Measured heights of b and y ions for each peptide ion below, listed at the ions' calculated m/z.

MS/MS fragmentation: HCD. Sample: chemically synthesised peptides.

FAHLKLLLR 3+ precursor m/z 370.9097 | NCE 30
175.119 64 y1
201.147 3 y3²⁺
219.113 10 b2
288.203 70 y2
321.737 3 y5²⁺
356.172 57 b3
378.279 4 y6²⁺
401.287 100 y3
446.808 60 y7²⁺
469.256 17 b4
482.327 46 y8²⁺
514.371 84 y4
597.351 2 b5
642.466 83 y5
755.550 88 y6

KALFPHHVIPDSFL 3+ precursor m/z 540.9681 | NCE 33
132.102 100 y1
200.139 4 b2
279.170 16 y2
279.176 16 b5²⁺
313.223 3 b3
416.235 22 b7²⁺
460.292 12 b4
465.769 43 b8²⁺
522.311 50 b9²⁺
532.780 2 y9²⁺
557.345 2 b5
570.837 1 b10²⁺
578.282 3 y5
628.351 12 b11²⁺
671.867 17 b12²⁺
694.404 8 b6
745.401 4 b13²⁺
831.462 4 b7
930.531 12 b8
1043.615 32 b9

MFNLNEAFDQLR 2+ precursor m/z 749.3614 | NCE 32
175.119 18 y1
279.116 39 b2
288.203 7 y2
375.201 5 y6²⁺
393.159 58 b3
416.262 37 y3
506.243 7 b4
531.289 21 y4
620.286 2 b5
678.357 39 y5
749.394 99 y6
878.437 46 y7
992.480 100 y8
1105.564 38 y9
1219.607 48 y10
1366.675 6 y11

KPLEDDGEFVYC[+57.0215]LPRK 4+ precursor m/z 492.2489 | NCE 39
147.113 17 y1
226.155 21 b2
303.214 5 y2
337.194 18 y5²⁺
339.239 20 b3
349.671 2 b6²⁺
400.267 58 y3
418.726 56 y6²⁺
468.260 23 y7²⁺
513.351 53 y4
541.794 10 y8²⁺
583.309 17 b5
673.381 91 y5
698.336 14 b6
755.357 25 b7
836.445 100 y6
884.400 13 b8
935.513 12 y7
1031.468 2 b9

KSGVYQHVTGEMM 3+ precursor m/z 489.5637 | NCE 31
150.058 91 y1
216.134 4 b2
281.099 12 y2
372.224 4 b4
400.706 20 b7²⁺
450.240 12 b8²⁺
500.764 17 b9²⁺
529.275 23 b10²⁺
535.287 4 b5
593.796 100 b11²⁺
659.316 9 b12²⁺
663.346 5 b6
800.405 22 b7
899.473 8 b8
1186.585 3 b11

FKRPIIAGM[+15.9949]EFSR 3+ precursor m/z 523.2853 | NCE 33
175.119 24 y1
216.640 1 b3²⁺
262.151 26 y2
265.166 2 b4²⁺
276.171 2 b2
321.708 27 b5²⁺
343.152 21 y5²⁺
371.663 10 y6²⁺
378.250 36 b6²⁺
407.182 11 y7²⁺
409.219 67 y3
413.769 21 b7²⁺
432.272 17 b3
442.279 15 b8²⁺
463.724 2 y8²⁺
515.797 11 b9²⁺
529.325 3 b4
538.262 100 y4
580.318 8 b10²⁺
642.409 78 b5
646.843 28 y11²⁺
653.852 3 b11²⁺
685.297 23 y5
710.890 23 y12²⁺
742.319 80 y6
755.493 43 b6
813.356 76 y7
826.530 28 b7
883.551 27 b8
926.440 7 y8
1030.587 2 b9
1159.629 2 b10

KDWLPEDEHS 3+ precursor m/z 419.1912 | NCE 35
106.050 100 y1
243.109 96 y2
244.129 76 b2
357.140 97 y6²⁺
372.151 29 y3
430.208 45 b3
487.178 52 y4
543.293 73 b4
616.221 52 y5
713.274 58 y6

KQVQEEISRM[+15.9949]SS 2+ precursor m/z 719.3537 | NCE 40
257.161 99 b2
356.229 52 b3
549.799 35 b9²⁺
583.250 55 y5
696.334 45 y6
825.377 37 y7
954.420 71 y8
1082.478 67 y9
1181.547 92 y10
1245.626 100 b10

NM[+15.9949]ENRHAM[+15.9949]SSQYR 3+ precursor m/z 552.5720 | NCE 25
175.119 12 y1
262.086 9 b2
399.669 25 b6²⁺
429.692 10 y7²⁺
435.188 33 b7²⁺
498.222 10 y8²⁺
508.705 18 b8²⁺
633.294 37 y10²⁺
640.305 53 y5
659.767 13 b11²⁺
697.815 100 y11²⁺
771.333 12 y12²⁺
787.340 15 y6
858.377 15 y7

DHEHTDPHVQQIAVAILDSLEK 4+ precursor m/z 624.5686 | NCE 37
147.113 33 y1
253.093 17 b2
276.155 20 y2
382.136 16 b3
442.194 12 b11³⁺
476.271 33 y4
485.194 11 b8²⁺
519.195 10 b4
534.728 12 b9²⁺
591.298 64 y5
598.758 42 b10²⁺
620.242 13 b5
662.787 81 b11²⁺
704.383 76 y6
705.380 14 y19³⁺
719.329 43 b12²⁺
735.269 100 b6
754.847 51 b13²⁺
817.467 33 y7
888.504 38 y8
969.381 10 b8
987.572 16 y9
1068.449 12 b9

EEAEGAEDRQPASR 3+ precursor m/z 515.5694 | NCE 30
175.119 11 y1
259.092 2 b2
357.704 10 y6²⁺
415.217 5 y7²⁺
430.241 3 y4
479.739 12 y8²⁺
515.257 100 y9²⁺
543.768 86 y10²⁺
608.289 28 y11²⁺
643.808 48 y12²⁺
708.329 4 y13²⁺

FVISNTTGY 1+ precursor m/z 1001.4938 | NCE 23
239.103 1 y2
247.144 15 b2
340.150 15 y3
360.228 19 b3
441.198 14 y4
447.260 13 b4
555.241 39 y5
561.303 32 b5
642.273 100 y6
662.351 99 b6
755.357 80 y7
763.398 56 b7
820.420 45 b8
854.425 3 y8

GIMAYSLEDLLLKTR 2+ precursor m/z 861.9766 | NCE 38
171.113 33 b2
175.119 18 y1
276.167 14 y2
302.153 66 b3
373.190 21 b4
404.262 23 y3
494.295 2 y8²⁺
517.346 22 y4
536.254 1 b5
550.837 3 y9²⁺
594.353 5 y10²⁺
630.430 21 y5
675.885 3 y11²⁺
711.404 2 y12²⁺
743.514 69 y6
858.541 43 y7
987.583 56 y8
1100.667 45 y9
1187.699 100 y10
1350.763 63 y11
1421.800 32 y12
1552.840 10 y13